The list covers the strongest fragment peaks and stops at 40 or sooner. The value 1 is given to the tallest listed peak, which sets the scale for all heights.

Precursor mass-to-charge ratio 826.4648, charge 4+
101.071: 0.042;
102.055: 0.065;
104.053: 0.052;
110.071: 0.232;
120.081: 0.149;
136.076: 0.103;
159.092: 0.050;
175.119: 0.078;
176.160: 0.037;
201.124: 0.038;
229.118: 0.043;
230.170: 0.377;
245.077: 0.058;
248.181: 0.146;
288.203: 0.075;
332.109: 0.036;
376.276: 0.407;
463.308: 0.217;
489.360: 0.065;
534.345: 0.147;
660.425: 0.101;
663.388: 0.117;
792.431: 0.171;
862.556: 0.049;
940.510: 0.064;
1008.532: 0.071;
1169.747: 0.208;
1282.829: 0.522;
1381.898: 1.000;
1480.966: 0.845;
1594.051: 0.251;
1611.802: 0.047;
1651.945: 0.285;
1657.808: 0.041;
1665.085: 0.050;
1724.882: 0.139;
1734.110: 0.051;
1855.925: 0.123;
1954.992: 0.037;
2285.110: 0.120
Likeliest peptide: [TMT6plex]-K[TMT6plex]QFPPILVVLASAESEDEVEEASK[TMT6plex]
Match confidence: firm, 99%
Close rivals: nothing close
Mods: a TMT 6/10/11-plex tag on the N-terminus, a TMT 6/10/11-plex tag on K1 and a TMT 6/10/11-plex tag on K24; Bond coverage: 12 of 23; Source protein: Collagen alpha-5(VI) chain (COL6A5, A8TX70); Residues: 132-155; Protein's organism: Homo sapiens; Order not shown by the fragments: K1-F3, P4-I6, S12-V19
Matched peaks:
- immonium Q, 101.071
- immonium E, 102.055
- immonium F, 120.081
- internal EV-CO, 201.124
- internal EV, 229.118
- cleaved tag, 230.170
- internal ED, 245.077
- internal SED, 332.109
- y1, 376.276
- y2, 463.308
- y3, 534.345
- y4, 663.388
- y5, 792.431
- b3, 862.556
- b6, 1169.747
- b7, 1282.829
- b8, 1381.898
- b9, 1480.966
- b10, 1594.051
- b11, 1665.085
- b12-H2O, 1734.110

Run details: This one is from Homo sapiens. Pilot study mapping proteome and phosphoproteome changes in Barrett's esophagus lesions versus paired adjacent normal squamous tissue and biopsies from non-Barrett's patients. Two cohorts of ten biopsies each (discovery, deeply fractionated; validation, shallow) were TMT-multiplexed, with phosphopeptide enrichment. Sample details: material: esophageal biopsy; multiplexed: Barrett's esophagus, paired adjacent normal and non-Barrett's control biopsies. The peptides result from digestion with trypsin. What were the spectra measured on? Q Exactive HF-X. Fragment m/z values are singly charged equivalents where a charge could be assigned, and as recorded otherwise.